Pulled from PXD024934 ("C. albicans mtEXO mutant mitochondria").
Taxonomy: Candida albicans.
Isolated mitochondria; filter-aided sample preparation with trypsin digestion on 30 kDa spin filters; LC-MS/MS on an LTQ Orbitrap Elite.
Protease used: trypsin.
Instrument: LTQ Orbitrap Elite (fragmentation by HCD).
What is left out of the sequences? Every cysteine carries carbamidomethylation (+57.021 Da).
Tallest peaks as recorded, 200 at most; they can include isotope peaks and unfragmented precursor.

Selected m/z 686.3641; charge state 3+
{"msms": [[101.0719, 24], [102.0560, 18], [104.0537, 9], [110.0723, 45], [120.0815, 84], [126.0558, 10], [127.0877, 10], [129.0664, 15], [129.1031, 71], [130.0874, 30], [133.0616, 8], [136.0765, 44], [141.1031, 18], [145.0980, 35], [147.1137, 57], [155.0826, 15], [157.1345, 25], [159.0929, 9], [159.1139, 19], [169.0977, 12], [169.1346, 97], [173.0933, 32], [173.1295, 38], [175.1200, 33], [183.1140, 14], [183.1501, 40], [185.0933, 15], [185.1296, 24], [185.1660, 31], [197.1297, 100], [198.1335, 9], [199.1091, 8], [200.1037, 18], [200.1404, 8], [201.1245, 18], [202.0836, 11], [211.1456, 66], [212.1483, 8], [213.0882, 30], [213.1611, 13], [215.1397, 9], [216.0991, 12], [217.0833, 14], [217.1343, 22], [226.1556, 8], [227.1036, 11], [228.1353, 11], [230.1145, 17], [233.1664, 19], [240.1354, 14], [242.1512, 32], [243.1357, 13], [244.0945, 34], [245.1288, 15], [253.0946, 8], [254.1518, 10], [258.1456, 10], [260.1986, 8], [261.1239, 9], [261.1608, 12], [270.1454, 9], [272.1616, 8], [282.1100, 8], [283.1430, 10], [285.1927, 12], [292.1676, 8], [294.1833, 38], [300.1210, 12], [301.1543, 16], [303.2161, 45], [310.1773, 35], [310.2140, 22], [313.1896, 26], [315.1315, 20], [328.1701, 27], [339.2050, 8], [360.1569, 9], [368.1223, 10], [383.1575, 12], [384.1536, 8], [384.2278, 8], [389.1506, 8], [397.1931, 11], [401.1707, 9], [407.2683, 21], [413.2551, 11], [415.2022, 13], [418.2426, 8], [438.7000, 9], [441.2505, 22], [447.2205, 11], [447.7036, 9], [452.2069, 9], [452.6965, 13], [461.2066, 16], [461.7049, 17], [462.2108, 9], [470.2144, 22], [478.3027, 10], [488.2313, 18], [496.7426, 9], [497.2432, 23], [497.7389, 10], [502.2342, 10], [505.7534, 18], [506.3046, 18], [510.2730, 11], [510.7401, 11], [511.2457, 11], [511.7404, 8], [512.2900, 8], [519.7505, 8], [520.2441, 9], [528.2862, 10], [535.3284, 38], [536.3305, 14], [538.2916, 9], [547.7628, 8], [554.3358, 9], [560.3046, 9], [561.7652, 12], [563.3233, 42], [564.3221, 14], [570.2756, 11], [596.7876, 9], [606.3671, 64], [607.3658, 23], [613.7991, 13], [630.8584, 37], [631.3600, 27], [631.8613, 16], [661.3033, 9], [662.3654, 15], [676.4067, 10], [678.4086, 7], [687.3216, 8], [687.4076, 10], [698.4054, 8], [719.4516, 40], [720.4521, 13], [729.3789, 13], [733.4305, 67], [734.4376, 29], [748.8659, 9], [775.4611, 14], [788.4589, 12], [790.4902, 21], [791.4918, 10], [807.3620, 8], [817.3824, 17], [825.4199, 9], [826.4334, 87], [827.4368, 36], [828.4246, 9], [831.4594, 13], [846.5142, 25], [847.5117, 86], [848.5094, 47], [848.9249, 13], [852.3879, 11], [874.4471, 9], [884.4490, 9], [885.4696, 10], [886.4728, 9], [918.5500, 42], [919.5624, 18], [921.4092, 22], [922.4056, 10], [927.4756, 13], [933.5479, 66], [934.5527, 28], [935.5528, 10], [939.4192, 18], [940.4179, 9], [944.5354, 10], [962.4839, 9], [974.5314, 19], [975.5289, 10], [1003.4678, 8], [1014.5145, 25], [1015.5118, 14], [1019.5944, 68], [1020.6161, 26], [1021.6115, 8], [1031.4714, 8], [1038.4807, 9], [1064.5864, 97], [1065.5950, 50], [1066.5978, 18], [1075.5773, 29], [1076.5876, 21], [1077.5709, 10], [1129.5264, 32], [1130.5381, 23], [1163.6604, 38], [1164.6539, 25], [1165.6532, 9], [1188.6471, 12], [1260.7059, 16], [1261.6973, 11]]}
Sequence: EKHDDLNSVTAGALAGALFK
Conf.: 0.99
Molecular formula: C90H145N25O30
Theoretical neutral mass: 2056.0589 Da
Order not fixed by the main ion series: E1-K2, H3-N7
Annotated peaks:
| m/z | ion |
|---|---|
| 147.1137 | y_1 |
| 294.1833 | y_2 |
| 407.2683 | y_3 |
| 478.3027 | y_4 |
| 535.3284 | y_5 |
| 606.3671 | y_6 |
| 719.4516 | y_7 |
| 790.4902 | y_8 |
| 847.5117 | y_9 |
| 918.5500 | y_10 |
| 1019.5944 | y_11 |
| 258.1456 | b_2 |
| 852.3879 | b_7 |
| 939.4192 | b_8 |
| 470.2144 | b_8^2+ |
| 1038.4807 | b_9 |
| 519.7505 | b_9^2+ |
| 570.2756 | b_10^2+ |
| 129.1031 | y_1-H2O |
| 130.0874 | y_1-NH3 |
| 240.1354 | b_2-H2O |
| 921.4092 | b_8-H2O |
| 461.2066 | b_8-H2O^2+ |
| 461.7049 | b_8-NH3^2+ |
| 510.7401 | b_9-H2O^2+ |
| 561.7652 | b_10-NH3^2+ |
| 596.7876 | b_11-H2O^2+ |
| 661.3033 | b_13-NH3^2+ |
| 102.0560 | a_1 |
| 200.1037 | internal AGA |
| 230.1145 | internal TAG |
| 242.1512 | internal GAL |
| 254.1518 | internal VTA-H2O |
| 272.1616 | internal VTA |
| 283.1430 | internal NSV-H2O |
| 301.1543 | internal NSV |
| 313.1896 | internal AGAL |
| 368.1223 | internal HDD |
| 110.0723 | immonium H |
| 120.0815 | immonium F |
| 462.2108 | b_8-NH3^2+ isotope |
| 511.2457 | b_9-H2O^2+ isotope |
| 536.3305 | y_5 isotope |
| 607.3658 | y_6 isotope |
| 720.4521 | y_7 isotope |
| 791.4918 | y_8 isotope |
| 848.5094 | y_9 isotope |
| 922.4056 | b_8-H2O isotope |
| 940.4179 | b_8 isotope |